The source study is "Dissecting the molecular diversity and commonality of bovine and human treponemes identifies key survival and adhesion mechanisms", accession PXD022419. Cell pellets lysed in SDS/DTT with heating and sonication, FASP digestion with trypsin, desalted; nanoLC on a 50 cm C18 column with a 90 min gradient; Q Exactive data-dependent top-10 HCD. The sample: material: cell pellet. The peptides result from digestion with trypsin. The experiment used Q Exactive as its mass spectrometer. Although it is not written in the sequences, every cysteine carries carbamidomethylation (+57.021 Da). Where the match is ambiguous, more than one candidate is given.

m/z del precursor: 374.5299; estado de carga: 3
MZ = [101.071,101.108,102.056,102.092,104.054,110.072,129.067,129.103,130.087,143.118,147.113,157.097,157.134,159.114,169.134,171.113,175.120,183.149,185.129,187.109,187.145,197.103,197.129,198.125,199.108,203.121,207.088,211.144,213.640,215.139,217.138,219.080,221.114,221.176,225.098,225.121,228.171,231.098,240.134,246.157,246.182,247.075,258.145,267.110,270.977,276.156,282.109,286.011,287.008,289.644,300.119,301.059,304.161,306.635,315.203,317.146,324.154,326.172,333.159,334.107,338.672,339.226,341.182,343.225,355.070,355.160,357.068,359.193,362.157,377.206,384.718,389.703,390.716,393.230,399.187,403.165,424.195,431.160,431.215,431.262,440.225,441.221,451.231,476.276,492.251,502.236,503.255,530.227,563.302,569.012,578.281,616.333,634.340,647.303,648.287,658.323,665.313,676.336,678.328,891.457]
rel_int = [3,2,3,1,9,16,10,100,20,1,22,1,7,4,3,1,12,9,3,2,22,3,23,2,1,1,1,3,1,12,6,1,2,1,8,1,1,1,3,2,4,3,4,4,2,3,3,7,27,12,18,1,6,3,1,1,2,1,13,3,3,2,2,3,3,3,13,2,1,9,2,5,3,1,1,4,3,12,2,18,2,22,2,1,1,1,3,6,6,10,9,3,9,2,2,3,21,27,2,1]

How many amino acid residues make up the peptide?
9 amino acid residues.

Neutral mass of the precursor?
It comes to 1120.568 Da, via (m/z − 1.00728) × 3.

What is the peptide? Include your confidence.
EITLSHHER (0.99)

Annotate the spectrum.
102.056 (a1) | 110.072 (imm. H) | 175.120 (y1) | 215.139 (a2) | 221.114 (y3++) | 225.121 (b2-H2O) | 289.644 (y4++) | 304.161 (y2) | 324.154 (y5-H2O++) | 326.172 (b3-H2O) | 333.159 (y5++) | 341.182 (b6++) | 362.157 (internal SHH) | 389.703 (y6++) | 424.195 (y3-NH3) | 440.225 (y7++) | 441.221 (y3) | 578.281 (y4) | 647.303 (y5-H2O) | 648.287 (y5-NH3) | 665.313 (y5)
Probably mixed in: KVSKPSDMVK, 3+, precursor 373.55. Ions: 147.113 (y1) | 228.171 (b2) | 246.182 (y2) | 315.203 (b3) | 492.251 (y4) | 676.336 (y6) | 891.457 (y8)